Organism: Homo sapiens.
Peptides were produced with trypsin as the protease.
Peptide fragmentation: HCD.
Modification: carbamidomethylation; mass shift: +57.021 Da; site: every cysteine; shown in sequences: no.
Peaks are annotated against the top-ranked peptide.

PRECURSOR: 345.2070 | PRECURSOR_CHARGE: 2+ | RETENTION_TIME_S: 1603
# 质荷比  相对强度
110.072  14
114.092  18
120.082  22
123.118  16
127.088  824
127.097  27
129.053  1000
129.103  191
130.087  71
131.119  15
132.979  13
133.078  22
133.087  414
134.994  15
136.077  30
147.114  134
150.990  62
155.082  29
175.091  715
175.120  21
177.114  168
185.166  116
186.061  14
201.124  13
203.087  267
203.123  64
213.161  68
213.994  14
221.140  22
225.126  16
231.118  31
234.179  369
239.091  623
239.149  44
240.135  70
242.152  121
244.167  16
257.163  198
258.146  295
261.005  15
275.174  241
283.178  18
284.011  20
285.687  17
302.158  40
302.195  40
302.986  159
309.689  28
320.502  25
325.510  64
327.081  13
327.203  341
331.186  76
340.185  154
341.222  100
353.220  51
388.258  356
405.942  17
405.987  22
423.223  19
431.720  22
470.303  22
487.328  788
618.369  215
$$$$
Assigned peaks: 147.114 y(1)+ +K | 275.174 y(2)+ +Q | 388.258 y(3)+ +L | 487.328 y(4)+ +V | 244.167 y(4)++ | 618.369 y(5)+ +M | 309.689 y(5)++ | 203.087 b(2)+ +AM | 302.158 b(3)+ +V | 129.103 y(1)-H2O+ | 130.087 y(1)-NH3+ | 257.163 y(2)-H2O+ | 258.146 y(2)-NH3+ | 470.303 y(4)-NH3+ | 175.091 a(2)+ | 341.222 internal-VLQ
Ranking:
  AMVLQK | high, 98%
Modified residues: none; Chemical formula: C30H56N8O8S; Mass error: +7.6 ppm; Protein: Geranylgeranyl pyrophosphate synthase (GGPS1, O95749); Protein's organism: Homo sapiens; Order taken from the database: none